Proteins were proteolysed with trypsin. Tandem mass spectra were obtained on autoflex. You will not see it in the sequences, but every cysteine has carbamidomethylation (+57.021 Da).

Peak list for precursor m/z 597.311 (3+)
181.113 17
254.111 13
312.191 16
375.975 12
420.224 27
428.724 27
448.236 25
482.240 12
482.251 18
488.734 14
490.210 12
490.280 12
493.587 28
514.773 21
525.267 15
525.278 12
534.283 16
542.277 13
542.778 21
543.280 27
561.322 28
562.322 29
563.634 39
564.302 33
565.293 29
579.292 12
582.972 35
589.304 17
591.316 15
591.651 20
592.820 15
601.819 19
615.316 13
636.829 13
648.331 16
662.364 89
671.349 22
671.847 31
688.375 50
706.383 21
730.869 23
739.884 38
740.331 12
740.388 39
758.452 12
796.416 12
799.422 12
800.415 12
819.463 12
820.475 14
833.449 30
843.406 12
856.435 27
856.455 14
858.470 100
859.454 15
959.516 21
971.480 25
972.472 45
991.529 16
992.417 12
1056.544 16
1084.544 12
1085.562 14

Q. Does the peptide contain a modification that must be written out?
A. Affirmative: deamidation on N9.

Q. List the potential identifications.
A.
* TPLHASVIN(deam)GHTLCLR | 99%

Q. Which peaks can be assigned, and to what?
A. 312.191 b(3)+ | 428.724 y(7)++ | 448.236 y(3)+ | 493.587 y(13)+++ | 542.778 y(9)++ | 543.280 y(9)++ 13C | 561.322 y(4)+ | 563.634 y(15)+++ | 589.304 b(6)-H2O+ | 591.316 p-H2O+++ | 591.651 p-NH3+++ | 615.316 b(12)++ | 662.364 y(5)+ | 671.349 y(12)++ | 671.847 b(13)++ | 688.375 b(7)-H2O+ | 706.383 b(7)+ | 730.869 y(13)-H2O++ | 739.884 y(13)++ | 740.388 y(13)++ 13C | 796.416 y(14)++ | 799.422 y(6)+ | 819.463 b(8)+ | 856.455 y(7)+ | 971.480 y(8)+ | 991.529 b(10)+ | 1084.544 y(9)+